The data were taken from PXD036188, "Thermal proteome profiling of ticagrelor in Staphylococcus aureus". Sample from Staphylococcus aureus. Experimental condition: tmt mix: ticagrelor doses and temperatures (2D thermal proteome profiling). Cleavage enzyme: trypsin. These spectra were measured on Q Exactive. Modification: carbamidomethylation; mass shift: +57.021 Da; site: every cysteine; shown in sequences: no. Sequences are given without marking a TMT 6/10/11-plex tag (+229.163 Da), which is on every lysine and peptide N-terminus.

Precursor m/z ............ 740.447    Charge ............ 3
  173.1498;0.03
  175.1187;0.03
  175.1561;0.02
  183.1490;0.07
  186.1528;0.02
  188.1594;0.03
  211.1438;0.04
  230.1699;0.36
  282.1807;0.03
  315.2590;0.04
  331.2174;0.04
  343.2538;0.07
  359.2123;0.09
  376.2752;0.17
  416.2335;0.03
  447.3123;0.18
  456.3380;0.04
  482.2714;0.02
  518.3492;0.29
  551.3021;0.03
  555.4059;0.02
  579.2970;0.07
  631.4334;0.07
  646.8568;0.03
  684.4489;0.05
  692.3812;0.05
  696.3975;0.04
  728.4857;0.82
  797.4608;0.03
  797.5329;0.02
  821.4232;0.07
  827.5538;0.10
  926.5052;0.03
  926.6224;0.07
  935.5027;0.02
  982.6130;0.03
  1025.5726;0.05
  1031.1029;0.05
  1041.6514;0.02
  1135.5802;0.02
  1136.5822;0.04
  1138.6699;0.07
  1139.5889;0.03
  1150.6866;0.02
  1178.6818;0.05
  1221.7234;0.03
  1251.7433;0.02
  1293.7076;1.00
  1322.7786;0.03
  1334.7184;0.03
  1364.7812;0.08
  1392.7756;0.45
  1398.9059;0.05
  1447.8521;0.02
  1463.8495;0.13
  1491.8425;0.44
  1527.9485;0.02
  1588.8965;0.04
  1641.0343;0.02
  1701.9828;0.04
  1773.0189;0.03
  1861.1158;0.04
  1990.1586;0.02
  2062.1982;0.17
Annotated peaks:
mz,ion
183.1490,int(PI-CO)
211.1438,int(PI)
230.1699,tag ion
282.1807,int(PIA)
331.2174,a1
359.2123,b1
376.2752,y1
416.2335,b2
447.3123,y2
518.3492,y3
551.3021,a3
579.2970,b3
631.4334,y4
692.3812,b4
728.4857,y5
821.4232,b5
827.5538,y6
926.6224,y7
1041.6514,y8
1150.6866,a6
1178.6818,b6
1293.7076,b7
1364.7812,a8
1392.7756,b8
1398.9059,y9
1463.8495,a9
1491.8425,b9
1527.9485,y10
1588.8965,b10
1641.0343,y11
1701.9828,b11
1773.0189,b12
1861.1158,y13
Match: EGYLEKDVVPIAAK, probability 0.99
Mods: only the fixed ones
Formula: C94[13C]12H174N19[15N]3O28
Intensity explained: 81%
Bonds covered: 13 of 13